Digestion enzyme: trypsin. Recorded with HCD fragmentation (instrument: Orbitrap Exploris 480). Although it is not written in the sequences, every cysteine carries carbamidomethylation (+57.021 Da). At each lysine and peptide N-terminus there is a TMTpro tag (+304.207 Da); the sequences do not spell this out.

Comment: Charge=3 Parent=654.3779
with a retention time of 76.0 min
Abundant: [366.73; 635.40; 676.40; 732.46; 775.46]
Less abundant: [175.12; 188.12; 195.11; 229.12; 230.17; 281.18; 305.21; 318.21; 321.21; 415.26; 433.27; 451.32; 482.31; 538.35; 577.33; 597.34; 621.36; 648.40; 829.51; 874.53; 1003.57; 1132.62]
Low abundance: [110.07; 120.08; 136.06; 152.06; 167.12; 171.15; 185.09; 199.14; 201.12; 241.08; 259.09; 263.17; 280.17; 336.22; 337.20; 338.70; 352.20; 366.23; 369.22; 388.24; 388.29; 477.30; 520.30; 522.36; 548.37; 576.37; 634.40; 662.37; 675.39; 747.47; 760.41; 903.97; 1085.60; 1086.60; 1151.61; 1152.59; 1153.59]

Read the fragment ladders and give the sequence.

Precursor m/z 654.3779, charge 3+, neutral mass 1960.112 Da.

Take water plus a proton (19.018) as the start and read the y series from the C-terminus:
y1 451.32: +432.30 = K(+304.21)
y2 538.35: +87.03 = S
y3 635.40: +97.05 = P
y4 732.46: +97.06 = P
y5 829.51: +97.05 = P
End of the y ladder to MH+: 1131.61 = a stretch that the mass alone does not identify

We read the b series from the N-terminus, starting from a proton (1.007):
b1 433.27: +432.26 = Q with the terminal +304.21
b2 520.30: +87.03 = S
b3 577.33: +57.03 = G
b4 676.40: +99.07 = V
b5 775.46: +99.06 = V
b6 874.53: +99.07 = V
b7 1003.57: +129.04 = E
b8 1132.62: +129.05 = E

matched_peptide = QSGVVVEEPPPSK; calculated_mass = 1960.113 Da.

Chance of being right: 99%
Interpreted peaks: {"366.73": "y4++", "676.40": "b4", "635.40": "y3", "775.46": "b5", "732.46": "y4", "318.21": "y3++", "577.33": "b3", "415.26": "y5++", "451.32": "y1", "538.35": "y2", "829.51": "y5", "433.27": "b1", "648.40": "a4", "874.53": "b6", "305.21": "whole tag", "1003.57": "b7", "229.12": "internal VE", "195.11": "internal PP", "1132.62": "b8", "167.12": "internal PP-CO", "259.09": "internal EE", "520.30": "b2", "747.47": "a5", "171.15": "internal VV-CO", "199.14": "internal VV", "201.12": "internal VE-CO", "241.08": "internal EE-H2O", "185.09": "internal PS"}